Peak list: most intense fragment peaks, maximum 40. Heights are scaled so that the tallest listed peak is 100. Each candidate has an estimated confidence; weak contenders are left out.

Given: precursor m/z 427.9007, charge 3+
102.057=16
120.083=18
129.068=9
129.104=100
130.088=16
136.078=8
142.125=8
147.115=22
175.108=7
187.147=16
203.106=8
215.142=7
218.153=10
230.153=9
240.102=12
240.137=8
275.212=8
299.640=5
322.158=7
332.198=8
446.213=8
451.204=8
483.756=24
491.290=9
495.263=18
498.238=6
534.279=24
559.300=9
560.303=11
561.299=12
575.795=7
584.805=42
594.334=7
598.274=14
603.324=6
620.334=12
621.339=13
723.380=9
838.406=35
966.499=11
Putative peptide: ITTKDEVYNAK, 99%
Modifications: none; Error: +14.8 ppm; Precursor neutral mass: 1280.680 Da
Identified fragments: 147.115 is y1, 218.153 is y2, 332.198 is y3, 495.263 is y4, 594.334 is y5, 723.380 is y6, 838.406 is y7, 966.499 is y8, 483.756 is y8++, 534.279 is y9++, 584.805 is y10++, 215.142 is b2, 129.104 is y1-H2O, 130.088 is y1-NH3, 575.795 is y10-H2O++, 187.147 is a2, 203.106 is internal TT, 230.153 is internal TK, 102.057 is immonium E, 136.078 is immonium Y
Probably mixed in: KMDALVESEKK (3+, m/z 426.57): 275.212 is y2, 446.213 is b4, 491.290 is y4, 559.300 is b5, 620.334 is y5

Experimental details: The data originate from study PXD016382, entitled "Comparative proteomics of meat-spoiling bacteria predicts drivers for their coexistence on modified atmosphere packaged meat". Recorded for this sample: material: bacterial cells; medium: meat simulation medium; time: exponential growth phase. The proteins underwent trypsin digestion. Instrument: Q Exactive HF-X (fragmentation by HCD).